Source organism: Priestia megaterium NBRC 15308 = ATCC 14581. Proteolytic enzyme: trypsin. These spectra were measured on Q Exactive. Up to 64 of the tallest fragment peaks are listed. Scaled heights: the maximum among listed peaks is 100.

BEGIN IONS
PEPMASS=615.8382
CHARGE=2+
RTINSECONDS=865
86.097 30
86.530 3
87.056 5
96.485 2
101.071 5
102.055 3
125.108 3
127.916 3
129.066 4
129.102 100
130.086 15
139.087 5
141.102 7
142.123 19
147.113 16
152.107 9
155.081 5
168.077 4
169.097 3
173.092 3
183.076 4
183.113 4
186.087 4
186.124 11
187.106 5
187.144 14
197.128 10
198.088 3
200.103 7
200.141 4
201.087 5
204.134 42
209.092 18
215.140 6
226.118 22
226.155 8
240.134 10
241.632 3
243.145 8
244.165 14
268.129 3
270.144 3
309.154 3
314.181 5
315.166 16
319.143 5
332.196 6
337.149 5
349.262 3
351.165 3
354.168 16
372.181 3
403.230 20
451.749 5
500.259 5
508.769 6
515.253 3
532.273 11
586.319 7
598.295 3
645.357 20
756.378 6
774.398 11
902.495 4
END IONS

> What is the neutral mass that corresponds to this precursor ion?
The neutral mass is 1229.662 Da, from (m/z − 1.00728) × 2.

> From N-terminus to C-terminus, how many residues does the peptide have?
11 residues.

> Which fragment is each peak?
mz,ion
86.097,imm L/I
87.056,imm N
101.071,imm Q
102.055,imm E
129.102,y1-H2O
130.086,y1-NH3
147.113,y1
173.092,int. EA-CO
183.076,int. EA-H2O
186.087,int. QG
186.124,y2-H2O
187.106,y2-NH3
187.144,a2
197.128,b2-H2O
200.103,int. AQ
201.087,int. EA
204.134,y2
215.140,b2
243.145,int. NK
314.181,y3-H2O
315.166,y3-NH3
332.196,y3
403.230,y4
451.749,y8²⁺
500.259,y9-NH3²⁺
508.769,y9²⁺
532.273,y5
586.319,b5
645.357,y6
774.398,y7
902.495,y8

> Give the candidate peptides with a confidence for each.
LTNKEIEAQGK - very strong

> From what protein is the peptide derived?
CamS sex pheromone cAM373 family protein (BG04_2580, A0A0B6ADF1), residues 210 to 220.

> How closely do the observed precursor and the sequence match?
That is an error of +0.2 ppm, since the calculated m/z is 615.8381.